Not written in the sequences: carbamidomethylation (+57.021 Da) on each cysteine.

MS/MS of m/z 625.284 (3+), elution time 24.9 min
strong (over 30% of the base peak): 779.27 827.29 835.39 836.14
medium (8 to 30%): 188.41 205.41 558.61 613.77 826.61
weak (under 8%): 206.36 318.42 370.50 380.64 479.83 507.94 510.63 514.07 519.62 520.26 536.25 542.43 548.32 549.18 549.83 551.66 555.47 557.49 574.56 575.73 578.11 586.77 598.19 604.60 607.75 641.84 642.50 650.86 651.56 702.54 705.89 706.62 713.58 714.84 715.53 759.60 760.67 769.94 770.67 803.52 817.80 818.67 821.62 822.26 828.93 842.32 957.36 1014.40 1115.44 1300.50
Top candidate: AAQHGM[+15.9949]DDDGTGQKQIW
Match probability: 90%
Formula: C77H116N24O29S; Theoretical neutral mass: 1872.8061 Da; Bond coverage: 7 of 16; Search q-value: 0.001; Protein: Gelsolin (GSN, P06396); Position in protein: 434-450; Species: Homo sapiens; Measured neutral mass: 1872.830 Da; Cleavage: one end was not made by the enzyme
Annotation: 835.39 -> b16++; 779.27 -> b15++; 826.61 -> b16-H2O++; 205.41 -> y1; 188.41 -> y1-NH3; 558.61 -> b11++; 759.60 -> y6; 318.42 -> y2; 714.84 -> b14++; 760.67 -> y6 M+1; 957.36 -> b9; 650.86 -> b13++; 702.54 -> y5

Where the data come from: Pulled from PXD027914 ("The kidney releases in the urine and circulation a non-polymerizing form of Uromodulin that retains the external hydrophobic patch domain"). Organism of origin: Homo sapiens. The sample: method: Orbitrap Fusion Lumos, chymotrypsin digest, CID. Cleavage enzyme: chymotrypsin. Acquired with CID fragmentation. Expect fragment mass errors of up to 0.5 m/z.